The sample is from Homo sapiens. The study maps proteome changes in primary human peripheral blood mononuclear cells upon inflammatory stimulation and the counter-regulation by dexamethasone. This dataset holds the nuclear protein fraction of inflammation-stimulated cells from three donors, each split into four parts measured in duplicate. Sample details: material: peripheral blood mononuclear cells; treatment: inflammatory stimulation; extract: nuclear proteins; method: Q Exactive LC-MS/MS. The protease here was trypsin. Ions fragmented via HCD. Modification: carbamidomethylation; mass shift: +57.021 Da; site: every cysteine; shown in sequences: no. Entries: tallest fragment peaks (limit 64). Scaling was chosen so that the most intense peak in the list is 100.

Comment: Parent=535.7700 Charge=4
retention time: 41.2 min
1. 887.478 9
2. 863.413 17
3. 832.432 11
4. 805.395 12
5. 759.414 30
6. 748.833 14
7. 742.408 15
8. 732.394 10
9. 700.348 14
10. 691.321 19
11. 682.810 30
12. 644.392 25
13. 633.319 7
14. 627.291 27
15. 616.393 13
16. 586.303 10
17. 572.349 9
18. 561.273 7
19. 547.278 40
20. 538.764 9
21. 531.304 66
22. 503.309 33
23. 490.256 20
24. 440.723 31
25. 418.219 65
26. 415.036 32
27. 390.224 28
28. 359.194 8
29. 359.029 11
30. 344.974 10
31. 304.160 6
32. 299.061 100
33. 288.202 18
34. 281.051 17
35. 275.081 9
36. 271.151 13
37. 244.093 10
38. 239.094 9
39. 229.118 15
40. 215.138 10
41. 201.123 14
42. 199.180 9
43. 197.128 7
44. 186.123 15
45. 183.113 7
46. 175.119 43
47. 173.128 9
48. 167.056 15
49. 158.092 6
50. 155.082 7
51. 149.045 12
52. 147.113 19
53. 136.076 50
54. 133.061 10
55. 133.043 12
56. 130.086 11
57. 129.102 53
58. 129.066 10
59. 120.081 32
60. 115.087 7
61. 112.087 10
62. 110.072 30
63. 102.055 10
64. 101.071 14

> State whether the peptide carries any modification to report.
The answer is no.

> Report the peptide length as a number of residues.
A total of 17 residues.

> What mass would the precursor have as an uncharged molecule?
From (m/z − 1.00728) × 4 we get 2139.051 Da.

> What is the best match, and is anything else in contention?
RNFILDQCNVYNSGQRR
Match confidence: 0.99

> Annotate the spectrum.
- 175.119: y1
- 359.194: y6^2
- 440.723: y7^2
- 490.256: y8^2
- 547.278: y9^2
- 627.291: y10^2
- 691.321: y11^2
- 748.833: y12^2
- 271.151: b2
- 418.219: b3
- 531.304: b4
- 644.392: b5
- 759.414: b6
- 887.478: b7
- 158.092: y1-NH3
- 586.303: y5-NH3
- 700.348: y6-NH3
- 863.413: y7-NH3
- 538.764: y9-NH3^2
- 682.810: y11-NH3^2
- 390.224: a3
- 503.309: a4
- 616.393: a5
- 201.123: internal LD-CO
- 229.118: internal LD
- 244.093: internal DQ
- 275.081: internal CN
- 101.071: immonium Q
- 112.087: immonium R-NH3
- 120.081: immonium F
- 133.043: immonium C(cam)
- 136.076: immonium Y

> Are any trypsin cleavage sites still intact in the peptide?
2 (after R1 and R16).

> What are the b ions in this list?
b2, b3, b4, b5, b6 and b7.

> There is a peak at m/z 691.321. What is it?
For m/z 691.321, the assignment is y11^2: the last 11 residues (QCNVYNSGQRR), charge 2+.

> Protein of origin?
Heterogeneous nuclear ribonucleoprotein U-like protein 2 (HNRNPUL2, Q1KMD3), residues 531 to 547.